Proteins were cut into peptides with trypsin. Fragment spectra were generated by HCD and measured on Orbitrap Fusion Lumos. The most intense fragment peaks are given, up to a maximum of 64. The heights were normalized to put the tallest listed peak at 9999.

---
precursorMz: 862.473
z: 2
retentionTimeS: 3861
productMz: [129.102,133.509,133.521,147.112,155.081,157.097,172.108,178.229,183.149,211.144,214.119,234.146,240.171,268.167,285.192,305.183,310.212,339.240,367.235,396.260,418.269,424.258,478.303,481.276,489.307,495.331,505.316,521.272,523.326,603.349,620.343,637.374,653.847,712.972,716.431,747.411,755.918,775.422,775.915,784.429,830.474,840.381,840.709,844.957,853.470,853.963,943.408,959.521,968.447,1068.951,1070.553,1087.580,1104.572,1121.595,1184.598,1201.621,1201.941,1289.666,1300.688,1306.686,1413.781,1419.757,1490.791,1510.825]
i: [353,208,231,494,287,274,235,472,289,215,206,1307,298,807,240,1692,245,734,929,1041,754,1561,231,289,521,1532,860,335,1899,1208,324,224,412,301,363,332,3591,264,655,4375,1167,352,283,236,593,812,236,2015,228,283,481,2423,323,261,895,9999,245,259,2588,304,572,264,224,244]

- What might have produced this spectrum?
  1. GVGPLVNQENINALASK	almost certain

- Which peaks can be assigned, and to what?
  y11: 1201.621
y15++: 784.429
y14++: 755.918
y12: 1300.688
y10: 1087.580
y9: 959.521
b6: 523.326
y3: 305.183
b5: 424.258
a6: 495.331
y2: 234.146
y6: 603.349
y8: 830.474
a5: 396.260
VGPL internal: 367.235
y11-NH3: 1184.598
b6-H2O: 505.316
prec-NH3++: 853.963
GPL internal: 268.167
y4: 418.269
y15-NH3++: 775.915
prec-H2O++: 853.470
y13: 1413.781
y5: 489.307
y1: 147.112
y10-NH3: 1070.553
y7: 716.431
a2: 129.102
b8-H2O: 747.411
b7-NH3: 620.343
b11-NH3: 1104.572
b13: 1306.686
PL-CO internal: 183.149
GP internal: 155.081
b2: 157.097
b14: 1419.757
y15-H2O++: 775.422
b11: 1121.595
b13-NH3: 1289.666
PLV internal: 310.212
y14: 1510.825
b7: 637.374
b15: 1490.791
PL internal: 211.144
b3: 214.119

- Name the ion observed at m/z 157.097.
  The ion b2 accounts for m/z 157.097: the first 2 residues (GV), charge 1+.